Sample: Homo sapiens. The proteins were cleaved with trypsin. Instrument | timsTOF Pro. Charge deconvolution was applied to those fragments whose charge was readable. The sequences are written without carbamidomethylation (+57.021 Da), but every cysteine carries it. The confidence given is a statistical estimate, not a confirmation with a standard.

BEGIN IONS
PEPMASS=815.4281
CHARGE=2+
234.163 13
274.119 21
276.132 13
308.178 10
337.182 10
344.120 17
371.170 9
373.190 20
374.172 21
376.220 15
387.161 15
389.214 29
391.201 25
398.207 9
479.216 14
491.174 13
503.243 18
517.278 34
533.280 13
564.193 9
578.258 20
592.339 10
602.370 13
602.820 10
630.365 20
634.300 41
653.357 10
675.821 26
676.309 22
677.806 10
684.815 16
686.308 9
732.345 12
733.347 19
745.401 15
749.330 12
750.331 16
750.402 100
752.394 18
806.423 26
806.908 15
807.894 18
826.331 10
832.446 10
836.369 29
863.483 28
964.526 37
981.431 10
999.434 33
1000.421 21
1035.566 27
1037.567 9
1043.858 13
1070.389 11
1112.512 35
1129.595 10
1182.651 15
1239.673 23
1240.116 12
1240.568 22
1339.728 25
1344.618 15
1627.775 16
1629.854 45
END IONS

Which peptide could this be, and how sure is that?
* QYVGFATLPNQVHR 0.99

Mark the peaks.
750.402 y6, 1629.854 precursor, 964.526 y8, 863.483 y7, 1035.566 y9, 806.423 precursor-H2O++, 391.201 b3, 1239.673 y11, 374.172 b3-NH3, 274.119 b2-H2O, 578.258 b5-NH3, 373.190 b3-H2O, 750.331 b7-NH3, 806.908 precursor-NH3++, 1182.651 y10, 653.357 y5

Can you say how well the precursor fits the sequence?
The calculated m/z comes out at 815.4284, for an error of -0.4 ppm.

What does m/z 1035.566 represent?
The ion at m/z 1035.566 is y9, corresponding to the last 9 residues (ATLPNQVHR), charge 1+.

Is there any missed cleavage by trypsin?
No, none.

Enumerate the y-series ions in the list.
y5, y6, y7, y8, y9, y10 and y11.